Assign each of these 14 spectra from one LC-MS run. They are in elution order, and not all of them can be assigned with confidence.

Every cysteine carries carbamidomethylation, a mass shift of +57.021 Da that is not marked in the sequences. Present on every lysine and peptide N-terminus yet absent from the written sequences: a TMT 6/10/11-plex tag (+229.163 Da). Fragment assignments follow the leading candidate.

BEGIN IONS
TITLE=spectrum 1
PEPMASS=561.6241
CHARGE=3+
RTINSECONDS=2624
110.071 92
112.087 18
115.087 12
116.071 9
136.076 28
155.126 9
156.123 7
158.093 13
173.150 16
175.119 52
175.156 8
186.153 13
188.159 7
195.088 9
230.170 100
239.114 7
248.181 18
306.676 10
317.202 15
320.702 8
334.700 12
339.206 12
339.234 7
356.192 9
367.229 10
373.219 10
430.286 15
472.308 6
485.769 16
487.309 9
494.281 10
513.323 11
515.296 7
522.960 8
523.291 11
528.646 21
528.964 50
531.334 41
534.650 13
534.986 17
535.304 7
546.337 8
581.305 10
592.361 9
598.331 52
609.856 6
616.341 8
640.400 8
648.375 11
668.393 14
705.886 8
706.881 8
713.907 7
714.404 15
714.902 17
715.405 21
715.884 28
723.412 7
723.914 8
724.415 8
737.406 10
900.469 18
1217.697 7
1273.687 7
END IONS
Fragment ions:
  110.07 immonium H
  112.09 immonium R-NH3
  136.08 immonium Y
  158.09 y1-NH3
  175.12 y1
  230.17 cleaved tag
  239.11 internal-TH
  317.20 b1
  334.70 b4++
  430.29 b2
  485.77 b6-NH3++
  494.28 b6++
  513.32 b3-H2O
  528.96 precursor-H3PO4+++
  531.33 b3
  598.33 y6-H3PO4
  640.40 a4
  668.39 b4
  705.89 b11-H3PO4++
Top candidate: SITHYRPVS[Phospho]ASR
Probability correct: 0.85
Also possible: SITHYRPVSAS[Phospho]R (prob. 0.10)
The doubt is over which residue is modified.
PTMs: phosphorylation on S9
Neutral mass: 1681.850 Da

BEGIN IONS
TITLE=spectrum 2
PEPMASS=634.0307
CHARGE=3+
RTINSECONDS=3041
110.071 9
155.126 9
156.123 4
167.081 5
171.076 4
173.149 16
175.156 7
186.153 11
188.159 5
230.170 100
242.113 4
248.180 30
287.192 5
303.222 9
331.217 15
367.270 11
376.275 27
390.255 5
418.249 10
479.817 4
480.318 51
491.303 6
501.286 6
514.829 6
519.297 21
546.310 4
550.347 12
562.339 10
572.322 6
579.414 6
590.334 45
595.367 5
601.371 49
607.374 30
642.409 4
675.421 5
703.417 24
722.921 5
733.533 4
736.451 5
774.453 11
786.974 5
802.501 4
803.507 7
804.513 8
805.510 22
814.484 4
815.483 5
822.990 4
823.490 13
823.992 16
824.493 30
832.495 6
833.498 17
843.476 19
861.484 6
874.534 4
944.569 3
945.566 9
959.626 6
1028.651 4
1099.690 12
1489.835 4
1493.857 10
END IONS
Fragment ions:
  230.17 cleaved tag
  303.22 a1
  331.22 b1
  367.27 y2++
  376.28 y1
  390.26 a2
  418.25 b2
  480.32 y4++
  491.30 a3
  501.29 b3-H2O
  514.83 y5-H3PO4++
  519.30 b3
  550.35 y6-H3PO4++
  562.34 a4
  572.32 b4-H2O
  590.33 b4
  601.37 precursor-H3PO4+++
  642.41 y8-H3PO4++
  675.42 a5
  703.42 b5
  733.53 y2
  736.45 y10-H3PO4++
  774.45 b6
  843.48 b7-H3PO4
  959.63 y4
  1028.65 y5-H3PO4
  1099.69 y6-H3PO4
Top candidate: TSTAIAS[Phospho]PEKK
Probability correct: 0.99
PTMs: phosphorylation on S7
Neutral mass: 1899.070 Da

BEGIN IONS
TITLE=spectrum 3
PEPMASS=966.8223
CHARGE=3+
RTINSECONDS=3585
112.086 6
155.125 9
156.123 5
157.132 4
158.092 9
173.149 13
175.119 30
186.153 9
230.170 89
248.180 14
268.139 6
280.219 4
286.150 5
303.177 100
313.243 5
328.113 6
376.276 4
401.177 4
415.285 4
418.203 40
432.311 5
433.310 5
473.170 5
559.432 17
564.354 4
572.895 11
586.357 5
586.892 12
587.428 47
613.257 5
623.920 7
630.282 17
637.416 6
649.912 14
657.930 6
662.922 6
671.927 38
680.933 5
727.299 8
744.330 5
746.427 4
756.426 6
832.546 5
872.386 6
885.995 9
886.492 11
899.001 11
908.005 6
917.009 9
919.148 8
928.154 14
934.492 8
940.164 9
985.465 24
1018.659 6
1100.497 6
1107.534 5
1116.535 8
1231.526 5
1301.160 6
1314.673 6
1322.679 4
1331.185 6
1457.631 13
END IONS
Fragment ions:
  112.09 immonium R-NH3
  158.09 y1-NH3
  175.12 y1
  230.17 cleaved tag
  286.15 y3-NH3
  303.18 y3
  328.11 internal-PDD
  401.18 y4-NH3
  418.20 y4
  473.17 internal-PEMD
  559.43 a1
  586.36 internal-PMK
  586.89 b4++
  587.43 b1
  613.26 y6-NH3
  630.28 y6
  637.42 b5++
  671.93 b6-H3PO4++
  727.30 y7-NH3
  744.33 y7
  872.39 y8
  908.01 b10-H3PO4++
  985.47 y9
  1100.50 y10
  1231.53 y11
  1457.63 y13
Top candidate: KPMKTS[Phospho]PEMDIQNPDDGAR via the M+1 peak
Probability correct: 0.99
PTMs: phosphorylation on S6
Neutral mass: 2897.445 Da (M+1 peak)

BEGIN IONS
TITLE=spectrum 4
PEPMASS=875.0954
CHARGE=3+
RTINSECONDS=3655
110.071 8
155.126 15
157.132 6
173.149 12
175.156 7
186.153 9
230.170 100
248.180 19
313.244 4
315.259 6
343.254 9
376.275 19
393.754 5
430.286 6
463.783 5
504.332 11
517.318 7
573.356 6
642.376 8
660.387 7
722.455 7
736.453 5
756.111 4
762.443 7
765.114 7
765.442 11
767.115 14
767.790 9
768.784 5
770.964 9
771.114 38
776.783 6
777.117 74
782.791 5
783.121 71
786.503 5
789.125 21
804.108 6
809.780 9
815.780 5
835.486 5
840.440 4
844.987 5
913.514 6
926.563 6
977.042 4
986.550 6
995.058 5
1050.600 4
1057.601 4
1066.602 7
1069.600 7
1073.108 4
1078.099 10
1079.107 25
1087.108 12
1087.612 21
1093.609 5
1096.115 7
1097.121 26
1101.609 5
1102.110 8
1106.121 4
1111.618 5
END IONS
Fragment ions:
  230.17 cleaved tag
  315.26 a1
  343.25 b1
  376.28 y1
  393.75 b5++
  430.29 b2
  463.78 b7-H3PO4++
  504.33 y2
  517.32 b3
  573.36 y3-H3PO4
  660.39 y4-H3PO4
  736.45 b10-H3PO4++
  786.50 b5
  926.56 b7-H3PO4
Top candidate: LSSLRAS[Phospho]TSKS[Phospho]ESS[Phospho]QK
Probability correct: 0.50
Also possible: LSSLRAS[Phospho]TSKS[Phospho]ES[Phospho]SQK (prob. 0.10); LSSLRAS[Phospho]TS[Phospho]KSESS[Phospho]QK (prob. 0.05)
The doubt is over which residue is modified.
Neutral mass: 2622.264 Da

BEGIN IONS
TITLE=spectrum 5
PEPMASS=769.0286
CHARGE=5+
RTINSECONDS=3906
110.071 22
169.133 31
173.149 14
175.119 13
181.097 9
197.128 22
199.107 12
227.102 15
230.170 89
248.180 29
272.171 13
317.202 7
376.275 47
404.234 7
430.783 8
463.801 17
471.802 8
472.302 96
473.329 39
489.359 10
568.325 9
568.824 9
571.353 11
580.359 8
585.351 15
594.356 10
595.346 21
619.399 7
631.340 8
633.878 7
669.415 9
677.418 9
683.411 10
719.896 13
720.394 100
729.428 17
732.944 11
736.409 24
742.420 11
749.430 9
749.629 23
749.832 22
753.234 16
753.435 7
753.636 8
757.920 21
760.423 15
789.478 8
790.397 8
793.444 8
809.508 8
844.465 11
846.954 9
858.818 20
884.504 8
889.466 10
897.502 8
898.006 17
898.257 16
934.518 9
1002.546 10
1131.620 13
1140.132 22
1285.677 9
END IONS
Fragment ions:
  230.17 cleaved tag
  317.20 b1
  376.28 y1
  404.23 b2
  430.78 b4++
  463.80 y6++
  472.30 b5-H3PO4++
  473.33 y2
  585.35 b7-H3PO4++
  595.35 y14+++
  633.88 b8-H3PO4++
  683.41 b9-H3PO4++
  732.94 b10-H3PO4++
  749.43 precursor-H3PO4^5
  749.63 precursor-H3PO4^5 M+1
  749.83 precursor-H3PO4^5 M+2
  757.92 y12++
  760.42 y19+++
  793.44 y20+++
  858.82 y22+++
  1131.62 y19-NH3++
  1140.13 y19++
Top candidate: SSVKT[Phospho]PEPVVPTAPELRPSTSTDRPVTPK
Probability correct: 0.90
PTMs: phosphorylation on T5
Neutral mass: 3840.107 Da

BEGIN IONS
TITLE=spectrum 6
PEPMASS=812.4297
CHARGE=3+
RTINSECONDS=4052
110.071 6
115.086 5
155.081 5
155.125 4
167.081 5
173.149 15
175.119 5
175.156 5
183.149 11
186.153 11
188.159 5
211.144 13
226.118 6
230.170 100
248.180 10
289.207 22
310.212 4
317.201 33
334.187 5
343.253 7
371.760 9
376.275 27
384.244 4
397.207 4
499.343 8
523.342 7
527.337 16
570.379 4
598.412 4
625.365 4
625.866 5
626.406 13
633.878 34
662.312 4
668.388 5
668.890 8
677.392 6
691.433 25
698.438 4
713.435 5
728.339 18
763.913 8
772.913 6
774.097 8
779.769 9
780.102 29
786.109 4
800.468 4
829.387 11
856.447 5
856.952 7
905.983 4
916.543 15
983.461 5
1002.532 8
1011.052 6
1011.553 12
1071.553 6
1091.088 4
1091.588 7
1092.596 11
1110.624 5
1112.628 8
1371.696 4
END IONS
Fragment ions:
  230.17 cleaved tag
  289.21 a1
  310.21 internal-PLV
  317.20 b1
  376.28 y1
  499.34 a3
  523.34 y2
  527.34 b3
  598.41 a4
  625.37 y9-NH3++
  625.87 y9-NH3++ M+1
  626.41 b4
  633.88 y9++
  668.39 y10-H3PO4++
  668.89 y10-H3PO4++ M+1
  691.43 y4
  713.44 b5
  779.77 precursor-H3PO4+++
  800.47 b6
  856.45 y14-H3PO4++
  856.95 y14-H3PO4++ M+1
  905.98 y15-H3PO4++
  916.54 y6
  1002.53 b8
  1011.05 y17-H3PO4++
  1011.55 y17-H3PO4++ M+1
  1071.55 b9-H3PO4
Top candidate: SPLVSSSDS[Phospho]PPRPQPAFK
Probability correct: 0.98
PTMs: phosphorylation on S9
Neutral mass: 2434.267 Da

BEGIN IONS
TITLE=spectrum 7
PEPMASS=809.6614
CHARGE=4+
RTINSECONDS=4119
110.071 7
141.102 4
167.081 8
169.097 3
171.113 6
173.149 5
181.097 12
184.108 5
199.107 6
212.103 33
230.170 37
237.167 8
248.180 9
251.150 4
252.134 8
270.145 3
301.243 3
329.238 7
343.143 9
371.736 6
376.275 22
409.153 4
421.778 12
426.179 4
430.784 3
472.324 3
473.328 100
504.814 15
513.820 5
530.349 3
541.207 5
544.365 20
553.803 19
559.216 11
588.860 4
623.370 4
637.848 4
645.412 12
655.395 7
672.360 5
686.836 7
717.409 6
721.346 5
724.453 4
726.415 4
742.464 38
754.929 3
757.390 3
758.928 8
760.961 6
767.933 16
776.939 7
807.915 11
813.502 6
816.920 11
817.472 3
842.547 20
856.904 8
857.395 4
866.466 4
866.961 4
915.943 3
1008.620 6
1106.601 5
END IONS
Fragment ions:
  141.10 internal-PA-CO
  169.10 internal-PA
  171.11 internal-PT-CO
  181.10 internal-PT-H2O
  184.11 internal-PN-CO
  199.11 internal-PT
  212.10 internal-PN
  230.17 cleaved tag
  237.17 y2++
  252.13 internal-APT-H2O
  270.15 internal-APT
  301.24 a1
  329.24 b1
  371.74 y5++
  376.28 y1
  421.78 b4-H3PO4++
  473.33 y2
  544.37 y3
  553.80 b6-H3PO4++
  637.85 b8-H3PO4++
  645.41 y4
  686.84 b8++
  721.35 b9-H2O++
  724.45 y5-H2O
  742.46 y5
  813.50 y6
  842.55 b4-H3PO4
  915.94 b13-NH3++
  1106.60 b6-H3PO4
Top candidate: VSKS[Phospho]PS[Phospho]PASTSTVPNM[Oxidation]TDAPTAPK via the M+1 peak
Probability correct: 0.75
Also possible: VS[Phospho]KSPS[Phospho]PASTSTVPNM[Oxidation]TDAPTAPK via the M+1 peak (prob. 0.10)
The doubt is over which residue is modified.
Neutral mass: 3234.616 Da (M+1 peak)

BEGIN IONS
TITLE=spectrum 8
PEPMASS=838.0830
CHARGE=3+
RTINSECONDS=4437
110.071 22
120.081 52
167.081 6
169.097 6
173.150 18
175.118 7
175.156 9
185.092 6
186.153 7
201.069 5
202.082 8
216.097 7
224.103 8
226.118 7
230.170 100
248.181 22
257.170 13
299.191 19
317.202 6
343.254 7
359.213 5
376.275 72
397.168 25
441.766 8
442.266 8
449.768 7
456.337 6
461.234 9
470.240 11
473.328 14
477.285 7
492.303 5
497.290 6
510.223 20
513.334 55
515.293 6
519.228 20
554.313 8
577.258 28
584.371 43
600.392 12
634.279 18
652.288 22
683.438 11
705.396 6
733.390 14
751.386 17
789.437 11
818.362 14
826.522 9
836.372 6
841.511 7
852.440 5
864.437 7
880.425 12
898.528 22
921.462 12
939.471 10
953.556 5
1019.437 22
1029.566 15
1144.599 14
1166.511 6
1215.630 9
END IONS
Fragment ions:
  110.07 immonium H
  120.08 immonium F
  167.08 internal-PS-H2O
  185.09 internal-PS
  202.08 internal-SN
  216.10 internal-GGT
  230.17 cleaved tag
  257.17 y2++
  376.28 y1
  397.17 b1
  449.77 y7++
  497.29 b3-H3PO4
  513.33 y2
  515.29 y8++
  554.31 b4-H3PO4
  577.26 b3-H2O
  584.37 y3
  634.28 b4-H2O
  652.29 b4
  683.44 y4
  818.36 b6-H2O
  836.37 b6
  841.51 y6
  852.44 b7-H3PO4
  898.53 y7
  939.47 b8-H3PO4
  1019.44 b8-H2O
  1029.57 y8
  1166.51 b9-H2O
Top candidate: S[Phospho]PTGPSNSFLANMGGTVAHK via the M+1 peak
Probability correct: 0.99
PTMs: phosphorylation on S1
Neutral mass: 2511.227 Da (M+1 peak)

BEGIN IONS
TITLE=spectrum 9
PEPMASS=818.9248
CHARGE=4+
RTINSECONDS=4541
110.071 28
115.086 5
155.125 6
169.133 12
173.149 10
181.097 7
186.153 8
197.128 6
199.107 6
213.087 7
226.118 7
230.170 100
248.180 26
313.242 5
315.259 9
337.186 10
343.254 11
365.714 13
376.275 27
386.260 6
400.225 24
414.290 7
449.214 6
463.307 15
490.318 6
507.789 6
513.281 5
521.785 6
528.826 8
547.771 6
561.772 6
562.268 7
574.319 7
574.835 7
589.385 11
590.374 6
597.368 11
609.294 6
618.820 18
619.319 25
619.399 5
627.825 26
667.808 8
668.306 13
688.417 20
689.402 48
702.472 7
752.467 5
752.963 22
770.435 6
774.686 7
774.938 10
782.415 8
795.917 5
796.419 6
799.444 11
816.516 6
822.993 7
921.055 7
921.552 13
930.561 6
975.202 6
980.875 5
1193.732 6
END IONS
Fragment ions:
  230.17 cleaved tag
  315.26 a1
  343.25 b1
  365.71 b4++
  376.28 y1
  400.23 b5-H3PO4++
  414.29 b2
  449.21 b5++
  463.31 y2
  561.77 b7++
  574.32 b3
  618.82 b9-H3PO4++
  619.32 b9-H3PO4++ M+1
  667.81 b9++
  668.31 b9++ M+1
  688.42 y4
  752.47 y9++
  752.96 y9++ M+1
  799.44 b5-H3PO4
  816.52 internal-PTIFK
Top candidate: IACRS[Phospho]PQPDPVGT[Phospho]PTIFKPQSK via the M+1 peak
Probability correct: 0.85
Also possible: IACRS[Phospho]PQPDPVGTPT[Phospho]IFKPQSK via the M+1 peak (prob. 0.15)
The doubt is over which residue is modified.
PTMs: phosphorylation on S5 and phosphorylation on T13
Neutral mass: 3271.670 Da (M+1 peak)

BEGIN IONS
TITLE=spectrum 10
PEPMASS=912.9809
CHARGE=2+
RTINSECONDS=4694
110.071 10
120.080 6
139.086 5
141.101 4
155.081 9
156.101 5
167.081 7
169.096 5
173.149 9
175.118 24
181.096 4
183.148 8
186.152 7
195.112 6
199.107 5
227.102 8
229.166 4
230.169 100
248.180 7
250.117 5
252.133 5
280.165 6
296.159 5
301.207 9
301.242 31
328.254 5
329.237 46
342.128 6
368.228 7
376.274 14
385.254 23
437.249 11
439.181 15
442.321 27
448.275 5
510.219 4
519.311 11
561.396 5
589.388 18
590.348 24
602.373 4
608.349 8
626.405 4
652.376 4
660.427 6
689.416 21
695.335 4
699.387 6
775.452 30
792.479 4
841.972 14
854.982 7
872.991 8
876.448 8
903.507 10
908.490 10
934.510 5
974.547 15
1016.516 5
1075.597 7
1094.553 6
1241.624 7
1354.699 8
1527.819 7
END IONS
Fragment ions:
  120.08 immonium F
  175.12 y1
  230.17 cleaved tag
  301.24 a1
  329.24 b1
  368.23 y3-NH3
  385.25 y3
  442.32 b2
  561.40 a3
  589.39 b3
  652.38 y6-H3PO4
  660.43 b4
  775.45 b5
  903.51 b6
  974.55 b7
  1075.60 b8
Top candidate: VLFADQATPTS[Phospho]PIR
Probability correct: 0.90
Also possible: VLFADQATPT[Phospho]SPIR (prob. 0.10)
The doubt is over which residue is modified.
PTMs: phosphorylation on S11
Neutral mass: 1823.947 Da

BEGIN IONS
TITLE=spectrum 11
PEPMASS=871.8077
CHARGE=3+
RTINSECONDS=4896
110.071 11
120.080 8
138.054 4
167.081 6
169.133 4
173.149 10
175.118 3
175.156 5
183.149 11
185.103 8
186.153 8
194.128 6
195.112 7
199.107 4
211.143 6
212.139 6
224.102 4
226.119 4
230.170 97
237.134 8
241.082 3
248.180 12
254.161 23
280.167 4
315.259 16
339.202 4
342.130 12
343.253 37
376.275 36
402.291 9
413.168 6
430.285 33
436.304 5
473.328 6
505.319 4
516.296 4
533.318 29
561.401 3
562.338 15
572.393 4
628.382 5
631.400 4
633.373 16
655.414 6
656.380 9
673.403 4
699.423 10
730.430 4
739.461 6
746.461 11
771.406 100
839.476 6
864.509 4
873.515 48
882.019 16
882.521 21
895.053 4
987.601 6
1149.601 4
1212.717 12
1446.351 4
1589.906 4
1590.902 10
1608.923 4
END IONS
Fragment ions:
  226.12 internal-PGA
  230.17 cleaved tag
  315.26 a1
  339.20 internal-PGAL
  343.25 b1
  376.28 y1
  402.29 a2
  430.29 b2
  505.32 y2
  562.34 y3
  633.37 y4
  746.46 y5
  987.60 y7
  1212.72 y10
Top candidate: LSPQDPRPLS[Phospho]PGALQLAGEK via the M+1 peak
Probability correct: 0.85
PTMs: phosphorylation on S10
Neutral mass: 2612.401 Da (M+1 peak)

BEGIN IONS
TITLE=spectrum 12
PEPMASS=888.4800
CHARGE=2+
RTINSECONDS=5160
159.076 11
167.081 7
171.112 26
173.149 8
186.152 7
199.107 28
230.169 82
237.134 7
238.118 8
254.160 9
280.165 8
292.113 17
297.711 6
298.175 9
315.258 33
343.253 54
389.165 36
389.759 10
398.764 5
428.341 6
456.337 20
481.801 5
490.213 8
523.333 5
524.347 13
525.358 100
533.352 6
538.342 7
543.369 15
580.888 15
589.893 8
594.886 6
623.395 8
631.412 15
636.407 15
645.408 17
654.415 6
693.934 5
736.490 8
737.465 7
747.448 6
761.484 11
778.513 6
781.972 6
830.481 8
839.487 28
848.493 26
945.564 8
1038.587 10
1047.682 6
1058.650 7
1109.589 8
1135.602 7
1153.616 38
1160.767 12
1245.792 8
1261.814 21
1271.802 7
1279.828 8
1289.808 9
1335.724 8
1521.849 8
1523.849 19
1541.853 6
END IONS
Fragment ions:
  159.08 internal-TG
  171.11 internal-TP-CO
  199.11 internal-TP
  230.17 cleaved tag
  254.16 internal-PR
  280.17 internal-PSL-H2O
  292.11 y3
  298.18 internal-PSL
  315.26 a1
  343.25 b1
  389.17 y4
  428.34 a2
  456.34 b2
  481.80 b7-H3PO4++
  490.21 y5
  525.36 b3-H3PO4
  538.34 b8-H3PO4++
  594.89 b9-H3PO4++
  645.41 b10-H3PO4++
  693.93 b11-H3PO4++
  778.51 b5-H3PO4
  839.49 precursor-H3PO4++
  1135.60 y11-H2O
  1153.62 y11
  1289.81 b10-H3PO4
  1335.72 y13-H3PO4
Top candidate: LLS[Phospho]PRPSLLTPTGD
Probability correct: 0.75
Neutral mass: 1774.945 Da

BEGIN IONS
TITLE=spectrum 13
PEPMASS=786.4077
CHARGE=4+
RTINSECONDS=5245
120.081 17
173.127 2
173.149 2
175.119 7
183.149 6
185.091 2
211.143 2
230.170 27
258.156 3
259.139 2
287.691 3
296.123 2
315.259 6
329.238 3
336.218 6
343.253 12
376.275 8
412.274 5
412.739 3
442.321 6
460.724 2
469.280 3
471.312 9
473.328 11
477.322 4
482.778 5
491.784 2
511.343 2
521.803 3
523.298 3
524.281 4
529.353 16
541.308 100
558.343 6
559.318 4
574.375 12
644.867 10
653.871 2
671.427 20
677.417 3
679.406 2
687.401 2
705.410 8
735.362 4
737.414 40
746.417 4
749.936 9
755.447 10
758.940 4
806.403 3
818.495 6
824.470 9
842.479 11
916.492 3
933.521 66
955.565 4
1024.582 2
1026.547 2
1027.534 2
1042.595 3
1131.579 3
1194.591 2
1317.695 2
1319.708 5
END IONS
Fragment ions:
  230.17 cleaved tag
  329.24 b1
  376.28 y1
  442.32 b2
  473.33 y2
  482.78 y6-H3PO4++
  511.34 b3-H2O
  529.35 b3
  644.87 y9-H3PO4++
  679.41 y4-H3PO4
  749.94 y11-H3PO4++
  755.45 b5
  824.47 b6-H2O
  842.48 b6
  955.57 b7
  1024.58 b8-H2O
  1042.60 b8
Top candidate: VLSPESLSCTEIPIPLNERHS[Phospho]PK via the M+1 peak
Probability correct: 0.95
PTMs: phosphorylation on S21
Neutral mass: 3141.602 Da (M+1 peak)

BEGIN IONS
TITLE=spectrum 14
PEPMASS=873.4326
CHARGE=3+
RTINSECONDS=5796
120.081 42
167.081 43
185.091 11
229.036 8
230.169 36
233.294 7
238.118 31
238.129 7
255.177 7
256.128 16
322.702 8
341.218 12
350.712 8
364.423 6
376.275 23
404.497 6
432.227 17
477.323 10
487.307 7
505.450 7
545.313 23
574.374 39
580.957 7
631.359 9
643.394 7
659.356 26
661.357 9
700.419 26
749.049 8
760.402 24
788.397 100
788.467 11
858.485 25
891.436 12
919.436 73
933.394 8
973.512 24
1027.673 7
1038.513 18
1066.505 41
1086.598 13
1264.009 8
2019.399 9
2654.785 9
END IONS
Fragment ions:
  120.08 immonium F
  167.08 internal-PS-H2O
  185.09 internal-PS
  230.17 cleaved tag
  238.12 internal-PSA-H2O
  256.13 internal-PSA
  341.22 internal-ILN
  350.71 y5-H3PO4++
  376.28 y1
  432.23 b2
  477.32 y2
  545.31 b3
  574.37 y3
  631.36 a4
  643.39 y4-H3PO4
  659.36 b4
  700.42 y5-H3PO4
  760.40 a5
  788.40 b5
  858.49 y7-H3PO4
  919.44 b6
  1038.51 a7
  1066.51 b7
Top candidate: DSLNEMFPSAILNGTGS[Phospho]PTK via the M+1 peak
Probability correct: 0.99
PTMs: phosphorylation on S17
Neutral mass: 2617.276 Da (M+1 peak)

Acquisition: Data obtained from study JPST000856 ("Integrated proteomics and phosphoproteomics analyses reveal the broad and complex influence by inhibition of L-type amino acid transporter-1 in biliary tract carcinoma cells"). The sample material stems from Homo sapiens. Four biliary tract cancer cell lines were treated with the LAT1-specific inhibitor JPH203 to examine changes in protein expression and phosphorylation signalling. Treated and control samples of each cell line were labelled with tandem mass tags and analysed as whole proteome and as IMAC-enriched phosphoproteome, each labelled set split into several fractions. Digestion was done with trypsin. Instrument: Q Exactive.